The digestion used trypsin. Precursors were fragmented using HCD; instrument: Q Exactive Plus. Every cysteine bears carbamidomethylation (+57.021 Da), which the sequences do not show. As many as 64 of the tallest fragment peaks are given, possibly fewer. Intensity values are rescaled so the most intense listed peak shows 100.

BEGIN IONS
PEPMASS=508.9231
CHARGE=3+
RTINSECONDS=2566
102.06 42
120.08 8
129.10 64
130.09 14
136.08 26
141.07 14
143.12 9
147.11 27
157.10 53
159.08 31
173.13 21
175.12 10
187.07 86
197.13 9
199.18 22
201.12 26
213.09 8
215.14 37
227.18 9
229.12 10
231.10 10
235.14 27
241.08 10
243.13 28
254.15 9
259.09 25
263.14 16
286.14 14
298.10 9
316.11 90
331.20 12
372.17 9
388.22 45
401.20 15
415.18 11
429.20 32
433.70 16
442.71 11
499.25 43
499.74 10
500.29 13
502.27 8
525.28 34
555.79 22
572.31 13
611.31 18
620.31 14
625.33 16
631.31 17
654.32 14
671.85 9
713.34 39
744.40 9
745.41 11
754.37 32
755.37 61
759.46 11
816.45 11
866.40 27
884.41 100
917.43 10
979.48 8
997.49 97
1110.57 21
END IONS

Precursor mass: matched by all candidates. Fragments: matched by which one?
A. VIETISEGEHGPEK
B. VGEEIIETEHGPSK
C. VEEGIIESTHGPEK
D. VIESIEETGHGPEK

Answer: B, VGEEIIETEHGPSK.

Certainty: almost certain
Fragment matches: [(102.06, "imm(E)"), (129.10, "a2+"), (130.09, "y1-NH3+"), (147.11, "y1+"), (157.10, "b2+"), (159.08, "int GE-CO"), (187.07, "int GE"), (199.18, "int II-CO"), (213.09, "int ET-H2O"), (215.14, "int EI-CO"), (227.18, "int II"), (231.10, "int ET"), (241.08, "int EE-H2O"), (243.13, "int EI"), (259.09, "int EE"), (263.14, "y5++"), (286.14, "b3+"), (298.10, "int GEE-H2O"), (316.11, "int GEE"), (331.20, "y3+"), (372.17, "int EEI"), (388.22, "y4+"), (415.18, "b4+"), (429.20, "int GEEI"), (433.70, "y8-H2O++"), (442.71, "y8++"), (499.25, "y9++"), (525.28, "y5+"), (555.79, "y10++"), (611.31, "y11-H2O++"), (620.31, "y11++"), (654.32, "y6+"), (713.34, "y13++"), (755.37, "y7+"), (866.40, "y8-H2O+"), (884.41, "y8+"), (979.48, "y9-H2O+"), (997.49, "y9+"), (1110.57, "y10+")]